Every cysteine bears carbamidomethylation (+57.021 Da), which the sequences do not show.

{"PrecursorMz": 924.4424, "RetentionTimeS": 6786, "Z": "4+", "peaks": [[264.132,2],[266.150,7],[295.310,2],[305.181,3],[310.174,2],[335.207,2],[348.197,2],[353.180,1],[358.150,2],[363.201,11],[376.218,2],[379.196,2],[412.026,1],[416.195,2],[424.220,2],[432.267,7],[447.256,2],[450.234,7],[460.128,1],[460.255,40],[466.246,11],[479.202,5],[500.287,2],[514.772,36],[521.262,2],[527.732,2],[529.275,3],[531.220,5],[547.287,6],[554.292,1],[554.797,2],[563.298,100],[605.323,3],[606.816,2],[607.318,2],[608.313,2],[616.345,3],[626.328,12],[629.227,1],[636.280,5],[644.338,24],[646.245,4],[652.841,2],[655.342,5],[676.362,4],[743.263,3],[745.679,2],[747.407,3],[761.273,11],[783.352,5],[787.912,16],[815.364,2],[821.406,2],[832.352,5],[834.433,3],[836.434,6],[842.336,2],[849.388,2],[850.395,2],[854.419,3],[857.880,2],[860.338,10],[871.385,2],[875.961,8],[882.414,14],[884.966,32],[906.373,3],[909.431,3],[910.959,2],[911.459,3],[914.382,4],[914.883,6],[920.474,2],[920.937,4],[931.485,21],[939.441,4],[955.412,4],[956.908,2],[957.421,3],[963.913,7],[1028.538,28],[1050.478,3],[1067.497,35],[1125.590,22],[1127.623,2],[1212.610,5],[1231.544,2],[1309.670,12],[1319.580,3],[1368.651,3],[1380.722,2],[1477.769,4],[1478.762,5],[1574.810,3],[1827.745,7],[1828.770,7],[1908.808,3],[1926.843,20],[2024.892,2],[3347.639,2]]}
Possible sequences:
  FAK[Methyl]CDFVGQPGFNDDDVPPPPAPSPPPSAASAAASAK - leaning
Peak annotations:
- 305.18: y3 +SAK
- 376.22: y4 +A
- 447.26: y5 +A
- 605.32: y7 +SA
- 676.36: y8 +A
- 747.41: y9 +A
- 834.43: y10 +S
- 931.49: y11 +P
- 466.25: y11++
- 1028.54: y12 +P
- 514.77: y12++
- 1125.59: y13 +P
- 563.30: y13++
- 1212.61: y14 +S
- 606.82: y14++
- 1309.67: y15 +P
- 655.34: y15++
- 1380.72: y16 +A
- 1477.77: y17 +P
- 1574.81: y18 +P
- 787.91: y18++
- 836.43: y19++ +P
- 884.97: y20++ +P
- 521.26: b4
- 636.28: b5 +D
- 783.35: b6 +F
- 882.41: b7 +V
- 939.44: b8 +G
- 1067.50: b9 +Q
- 1368.65: b12 +PGF
- 1827.75: b16
- 914.38: b16++
- 1926.84: b17 +V
- 963.91: b17++
- 500.29: y6-H2O
- 554.29: y13-H2O++
- 875.96: y20-H2O++
- 1050.48: b9-NH3
- 1908.81: b17-H2O
- 955.41: b17-NH3++
- 854.42: a7
- 266.15: internal PPA
- 353.18: internal PAPS
- 363.20: internal PPPA
- 379.20: internal PSPP
- 416.20: internal PGFN
- 424.22: internal PPSAA
- 450.23: internal PPAPS
- 460.13: internal NDDD
- 460.26: internal PPPPA
- 531.22: internal PGFND
- 547.29: internal PPPAPS
- 646.25: internal PGFNDD
- 554.80: y13-H2O++ isotope
- 607.32: y14++ isotope
- 914.88: b16++ isotope
- 1478.76: y17 isotope

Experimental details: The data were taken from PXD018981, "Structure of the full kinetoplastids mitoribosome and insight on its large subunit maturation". Species listed for the study: Leishmania tarentolae and Trypanosoma cruzi cruzi. Protease for the digest: trypsin. MS used: Q Exactive.